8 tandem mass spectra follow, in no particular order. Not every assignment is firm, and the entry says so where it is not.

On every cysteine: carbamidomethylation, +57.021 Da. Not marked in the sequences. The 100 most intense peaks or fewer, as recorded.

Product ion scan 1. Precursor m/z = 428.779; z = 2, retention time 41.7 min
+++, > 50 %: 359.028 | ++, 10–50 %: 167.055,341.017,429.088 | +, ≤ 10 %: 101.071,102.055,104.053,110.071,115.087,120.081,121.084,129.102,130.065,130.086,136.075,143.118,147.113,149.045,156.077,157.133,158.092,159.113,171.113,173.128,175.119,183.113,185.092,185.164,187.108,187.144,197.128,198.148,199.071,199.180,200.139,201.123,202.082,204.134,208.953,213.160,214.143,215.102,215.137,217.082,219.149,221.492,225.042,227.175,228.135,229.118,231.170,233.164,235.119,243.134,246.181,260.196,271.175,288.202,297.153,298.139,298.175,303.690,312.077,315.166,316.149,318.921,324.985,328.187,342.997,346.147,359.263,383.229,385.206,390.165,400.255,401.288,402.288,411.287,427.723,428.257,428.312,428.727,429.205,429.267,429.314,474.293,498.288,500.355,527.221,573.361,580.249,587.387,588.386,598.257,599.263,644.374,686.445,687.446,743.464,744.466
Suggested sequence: unknown

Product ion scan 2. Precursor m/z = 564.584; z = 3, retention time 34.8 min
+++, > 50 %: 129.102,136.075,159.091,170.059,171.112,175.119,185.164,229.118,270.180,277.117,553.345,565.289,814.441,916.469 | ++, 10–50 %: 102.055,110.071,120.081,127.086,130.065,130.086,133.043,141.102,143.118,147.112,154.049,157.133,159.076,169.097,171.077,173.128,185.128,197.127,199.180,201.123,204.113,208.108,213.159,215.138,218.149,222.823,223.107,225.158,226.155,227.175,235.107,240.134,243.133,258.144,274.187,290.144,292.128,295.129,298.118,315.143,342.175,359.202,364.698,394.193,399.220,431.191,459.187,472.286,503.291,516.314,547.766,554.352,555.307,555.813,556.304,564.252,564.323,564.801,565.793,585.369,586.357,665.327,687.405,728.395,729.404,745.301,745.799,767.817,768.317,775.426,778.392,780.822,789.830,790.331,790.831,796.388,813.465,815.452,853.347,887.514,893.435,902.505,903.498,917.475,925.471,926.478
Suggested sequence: unassigned

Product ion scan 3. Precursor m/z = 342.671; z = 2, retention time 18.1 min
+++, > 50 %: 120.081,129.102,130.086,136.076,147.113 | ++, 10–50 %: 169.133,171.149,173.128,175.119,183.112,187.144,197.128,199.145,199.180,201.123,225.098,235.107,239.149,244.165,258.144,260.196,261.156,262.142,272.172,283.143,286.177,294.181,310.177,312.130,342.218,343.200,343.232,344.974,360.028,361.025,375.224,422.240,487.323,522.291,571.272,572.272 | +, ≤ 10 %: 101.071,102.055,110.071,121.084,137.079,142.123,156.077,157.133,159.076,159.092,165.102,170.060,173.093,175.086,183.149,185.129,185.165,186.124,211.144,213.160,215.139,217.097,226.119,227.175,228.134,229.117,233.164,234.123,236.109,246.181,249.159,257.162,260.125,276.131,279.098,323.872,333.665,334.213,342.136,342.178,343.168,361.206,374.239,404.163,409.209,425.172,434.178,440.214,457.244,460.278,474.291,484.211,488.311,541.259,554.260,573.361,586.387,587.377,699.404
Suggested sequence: unassigned

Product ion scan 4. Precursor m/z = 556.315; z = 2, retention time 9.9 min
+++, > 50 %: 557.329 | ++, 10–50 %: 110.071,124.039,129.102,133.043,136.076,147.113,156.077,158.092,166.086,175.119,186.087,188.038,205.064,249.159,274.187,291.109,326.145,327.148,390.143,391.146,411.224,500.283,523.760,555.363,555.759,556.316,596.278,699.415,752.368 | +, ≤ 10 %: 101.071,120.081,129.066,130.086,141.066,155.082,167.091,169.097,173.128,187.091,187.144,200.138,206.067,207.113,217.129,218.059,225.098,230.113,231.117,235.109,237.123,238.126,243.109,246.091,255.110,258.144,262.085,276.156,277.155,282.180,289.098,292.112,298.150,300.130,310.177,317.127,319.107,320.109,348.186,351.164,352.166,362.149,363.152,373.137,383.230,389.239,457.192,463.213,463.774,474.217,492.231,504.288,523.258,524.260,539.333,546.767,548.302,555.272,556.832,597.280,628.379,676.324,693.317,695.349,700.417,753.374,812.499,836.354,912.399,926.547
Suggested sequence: QGNLSLPLNR
How sure: very low
Other contenders: none
Fragment ions:
101.071  a1
158.092  a2
175.119  y1
186.087  b2
187.091  b2 isotope
300.130  b3
463.774  y8^2
556.316  precursor^2
699.415  y6
700.417  y6 isotope
812.499  y7
926.547  y8

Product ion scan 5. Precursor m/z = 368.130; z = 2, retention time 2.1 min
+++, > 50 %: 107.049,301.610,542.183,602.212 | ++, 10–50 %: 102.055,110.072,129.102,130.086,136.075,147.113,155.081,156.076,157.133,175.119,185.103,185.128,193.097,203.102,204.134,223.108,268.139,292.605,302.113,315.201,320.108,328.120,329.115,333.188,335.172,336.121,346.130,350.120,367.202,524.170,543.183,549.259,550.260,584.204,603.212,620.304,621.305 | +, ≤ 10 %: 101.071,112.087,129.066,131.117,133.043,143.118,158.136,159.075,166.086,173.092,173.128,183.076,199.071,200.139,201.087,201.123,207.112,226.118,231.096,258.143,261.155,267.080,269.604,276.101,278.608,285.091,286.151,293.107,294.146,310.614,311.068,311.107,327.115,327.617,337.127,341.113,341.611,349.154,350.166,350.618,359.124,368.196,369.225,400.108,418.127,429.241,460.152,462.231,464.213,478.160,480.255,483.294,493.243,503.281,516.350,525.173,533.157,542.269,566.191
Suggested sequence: unknown

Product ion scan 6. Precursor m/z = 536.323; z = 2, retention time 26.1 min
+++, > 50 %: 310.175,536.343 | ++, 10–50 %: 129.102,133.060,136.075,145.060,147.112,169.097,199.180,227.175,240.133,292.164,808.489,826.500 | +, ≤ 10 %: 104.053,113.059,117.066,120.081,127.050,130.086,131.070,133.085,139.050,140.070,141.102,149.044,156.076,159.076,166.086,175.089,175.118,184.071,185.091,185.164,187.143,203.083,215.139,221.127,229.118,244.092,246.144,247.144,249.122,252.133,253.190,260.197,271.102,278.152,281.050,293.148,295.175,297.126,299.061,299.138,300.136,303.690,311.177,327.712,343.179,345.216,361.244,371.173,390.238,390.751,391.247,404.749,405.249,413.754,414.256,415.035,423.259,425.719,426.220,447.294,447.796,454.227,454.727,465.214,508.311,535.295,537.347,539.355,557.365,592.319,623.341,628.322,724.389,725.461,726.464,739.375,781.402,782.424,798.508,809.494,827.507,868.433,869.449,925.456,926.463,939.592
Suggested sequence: unassigned

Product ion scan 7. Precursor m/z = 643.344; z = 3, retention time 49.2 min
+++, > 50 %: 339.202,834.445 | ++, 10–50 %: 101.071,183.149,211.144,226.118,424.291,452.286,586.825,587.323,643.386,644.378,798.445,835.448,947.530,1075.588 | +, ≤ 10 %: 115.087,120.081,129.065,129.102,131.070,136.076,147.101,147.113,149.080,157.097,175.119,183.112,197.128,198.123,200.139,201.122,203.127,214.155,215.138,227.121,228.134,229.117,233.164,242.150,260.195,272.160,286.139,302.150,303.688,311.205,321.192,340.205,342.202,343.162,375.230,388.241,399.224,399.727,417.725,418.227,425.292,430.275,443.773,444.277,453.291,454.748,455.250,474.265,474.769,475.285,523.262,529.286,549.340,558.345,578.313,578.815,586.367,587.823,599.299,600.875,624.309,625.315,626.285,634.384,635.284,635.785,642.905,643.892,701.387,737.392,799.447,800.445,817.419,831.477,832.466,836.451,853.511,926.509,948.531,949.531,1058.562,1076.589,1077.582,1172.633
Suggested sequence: unknown

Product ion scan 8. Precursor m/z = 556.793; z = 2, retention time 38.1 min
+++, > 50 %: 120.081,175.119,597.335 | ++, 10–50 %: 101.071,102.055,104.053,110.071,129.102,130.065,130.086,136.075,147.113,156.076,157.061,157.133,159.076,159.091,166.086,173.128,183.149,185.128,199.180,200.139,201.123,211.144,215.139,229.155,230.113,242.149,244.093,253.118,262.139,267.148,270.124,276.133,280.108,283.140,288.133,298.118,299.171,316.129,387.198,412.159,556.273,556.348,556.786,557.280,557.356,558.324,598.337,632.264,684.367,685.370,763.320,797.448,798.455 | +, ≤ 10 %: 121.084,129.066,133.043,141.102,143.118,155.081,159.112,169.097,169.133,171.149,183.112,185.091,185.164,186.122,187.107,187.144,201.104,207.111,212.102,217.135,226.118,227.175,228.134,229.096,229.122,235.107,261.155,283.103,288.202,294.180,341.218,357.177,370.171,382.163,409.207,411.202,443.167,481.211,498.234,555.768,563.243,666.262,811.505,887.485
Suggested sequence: EWLSPLPDR
How sure: high
Other contenders: none
Chemical formula: C51H77N13O15; Source protein: Protein IWS1 homolog (IWS1, Q96ST2); Residues: 618-626
Fragment ions:
102.055  a1
159.091  imm W
175.119  y1
288.133  a2
298.118  b2-H2O
299.171  y5^2
316.129  b2
370.171  y3-NH3
387.198  y3
411.202  b3-H2O
498.234  b4-H2O
556.786  precursor^2
597.335  y5
598.337  y5 isotope
684.367  y6
685.370  y6 isotope
797.448  y7
798.455  y7 isotope

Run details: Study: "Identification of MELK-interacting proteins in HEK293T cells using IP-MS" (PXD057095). This one is from Homo sapiens. Recorded for this sample: strain: HEK293T; material: cell lysate; extract: anti-FLAG immunoprecipitate, 3×FLAG peptide eluate; time: 48 h after transfection. Enzymatic digestion was performed using trypsin. The measurements used Q Exactive HF as the mass spectrometer and HCD for fragmentation.